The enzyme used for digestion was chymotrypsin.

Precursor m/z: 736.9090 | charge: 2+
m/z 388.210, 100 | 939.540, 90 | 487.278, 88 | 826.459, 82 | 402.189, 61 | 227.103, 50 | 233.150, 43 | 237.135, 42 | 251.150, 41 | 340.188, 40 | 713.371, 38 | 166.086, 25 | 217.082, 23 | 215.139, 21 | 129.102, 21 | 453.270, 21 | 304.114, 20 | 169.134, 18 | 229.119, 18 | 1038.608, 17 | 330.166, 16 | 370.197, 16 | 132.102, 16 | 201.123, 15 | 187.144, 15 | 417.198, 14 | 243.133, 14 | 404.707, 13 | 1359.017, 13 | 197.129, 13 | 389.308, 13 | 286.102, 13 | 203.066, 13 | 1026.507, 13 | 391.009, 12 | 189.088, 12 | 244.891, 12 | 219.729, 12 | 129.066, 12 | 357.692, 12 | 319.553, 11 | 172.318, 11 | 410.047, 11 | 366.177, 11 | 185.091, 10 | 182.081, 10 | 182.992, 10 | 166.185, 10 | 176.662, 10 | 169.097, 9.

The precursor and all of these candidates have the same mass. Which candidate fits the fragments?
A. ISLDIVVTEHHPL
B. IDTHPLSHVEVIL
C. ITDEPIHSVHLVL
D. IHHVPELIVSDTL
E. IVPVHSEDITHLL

Candidate D.

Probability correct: 0.99
What each peak is:
- b3+, 388.21
- b8+, 939.54
- b4+, 487.28
- b7+, 826.46
- int. PE, 227.10
- y2+, 233.15
- int. HV, 237.14
- b2+, 251.15
- int. PEL, 340.19
- b6+, 713.37
- int. DT, 217.08
- y2-H2O+, 215.14
- int. PELI, 453.27
- int. SDT, 304.11
- int. VP-CO, 169.13
- b9+, 1038.61
- y3-H2O+, 330.17
- b3-H2O+, 370.20
- y1+, 132.10
- y4-H2O+, 417.20
- int. EL, 243.13
- int. VP, 197.13
- int. SDT-H2O, 286.10
- int. SD, 203.07
- int. DT-CO, 189.09